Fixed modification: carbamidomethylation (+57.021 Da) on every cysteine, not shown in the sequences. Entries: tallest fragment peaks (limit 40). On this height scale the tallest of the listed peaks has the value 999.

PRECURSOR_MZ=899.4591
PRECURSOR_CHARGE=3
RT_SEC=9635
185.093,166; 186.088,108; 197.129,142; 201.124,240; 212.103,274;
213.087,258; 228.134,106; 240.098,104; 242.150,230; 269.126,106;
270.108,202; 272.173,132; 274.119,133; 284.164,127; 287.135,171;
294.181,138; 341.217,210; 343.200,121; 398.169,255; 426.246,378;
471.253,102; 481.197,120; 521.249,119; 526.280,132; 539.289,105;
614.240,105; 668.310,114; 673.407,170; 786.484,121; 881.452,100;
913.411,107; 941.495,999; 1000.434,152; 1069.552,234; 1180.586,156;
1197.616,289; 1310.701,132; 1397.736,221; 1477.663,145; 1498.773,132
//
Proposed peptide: PDGQTDLSWVVTSIQQPGSHAAFVR
Confidence: 0.90
Other candidates: n/a
PTMs: none
Theoretical neutral mass: 2695.3354 Da
Precursor error: +7.4 ppm
Explained intensity: 63%
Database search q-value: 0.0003
From protein: Deleted in lung and esophageal cancer protein 1 Ig-like domain-containing protein (CHLRE_06g296850v5, A0A2K3DQM4)
Residues the ladder does not order: P1-D2, T5-D6, L7-W9, P17-R25
Marked peaks: a2 = 185.093, internal GQ = 186.088, internal LS = 201.124, b2 = 213.087, internal IQ = 242.150, internal GQT-H2O = 269.126, b3 = 270.108, internal SW = 274.119, internal GQT = 287.135, b4 = 398.169, y9^2 = 471.253, b5-H2O = 481.197, internal PGSHAA = 521.249, y10-H2O^2 = 526.280, b6 = 614.240, y9 = 941.495, b9 = 1000.434, y10 = 1069.552, y11 = 1197.616, y12 = 1310.701, y13 = 1397.736, y14 = 1498.773

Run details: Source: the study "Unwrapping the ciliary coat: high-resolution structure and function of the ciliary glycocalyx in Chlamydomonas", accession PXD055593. Species of origin: Chlamydomonas reinhardtii. The study characterises the ciliary glycocalyx of Chlamydomonas reinhardtii, whose main component is the mucin-like glycoprotein FMG1B, using cryo-EM, cryo-ET and proteomics, and compares wild type with fmg1b and fmg1a-fmg1b mutants. The runs deposited here are in-source CID LC-MS/MS analyses of isolated cilia from the wild-type strain, used to identify N-glycosites of FMG1B. Recorded for this sample: strain: M32; genotype: wild type; material: isolated cilia. Proteolysis: trypsin. Fragmentation was carried out by HCD, with Q Exactive HF as the instrument.